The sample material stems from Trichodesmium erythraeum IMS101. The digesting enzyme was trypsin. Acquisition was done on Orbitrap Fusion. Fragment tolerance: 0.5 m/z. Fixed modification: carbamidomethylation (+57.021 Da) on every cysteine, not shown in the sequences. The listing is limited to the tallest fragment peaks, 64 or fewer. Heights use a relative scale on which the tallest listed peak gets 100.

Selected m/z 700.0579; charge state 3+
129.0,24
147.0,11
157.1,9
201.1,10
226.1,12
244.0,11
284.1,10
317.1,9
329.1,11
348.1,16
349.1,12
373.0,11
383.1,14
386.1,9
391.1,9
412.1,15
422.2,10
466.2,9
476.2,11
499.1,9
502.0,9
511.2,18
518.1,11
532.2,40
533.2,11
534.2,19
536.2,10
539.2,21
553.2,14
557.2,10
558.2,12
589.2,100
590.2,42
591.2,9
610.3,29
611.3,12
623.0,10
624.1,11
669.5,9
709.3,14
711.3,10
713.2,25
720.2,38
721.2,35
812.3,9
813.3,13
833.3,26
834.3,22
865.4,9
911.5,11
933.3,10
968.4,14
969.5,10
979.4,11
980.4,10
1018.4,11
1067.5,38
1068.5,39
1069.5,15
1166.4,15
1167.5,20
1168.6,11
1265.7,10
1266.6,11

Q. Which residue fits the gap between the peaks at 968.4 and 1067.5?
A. The observed gap, 99.1, agrees with the residue mass of valine (V), 99.1.

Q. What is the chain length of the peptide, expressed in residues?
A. A total of 22 residues.

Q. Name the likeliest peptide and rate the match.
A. GVSLTVKPGEVVVIMGPSGSGK (confidence 0.99)

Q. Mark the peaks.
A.
- y1+, 147.0
- y4+, 348.1
- y6+, 532.2
- y7+, 589.2
- y8+, 720.2
- y9+, 833.3
- b2+, 157.1
- b3+, 244.0
- b6+, 557.2
- b10+, 968.4
- b11+, 1067.5
- b11++, 534.2
- b13+, 1265.7
- b6-H2O+, 539.2
- a4+, 329.1
- a2+ or y1-H2O+, 129.0
- y6+ 13C, 533.2
- y7+ 13C, 590.2
- b10+ 13C, 969.5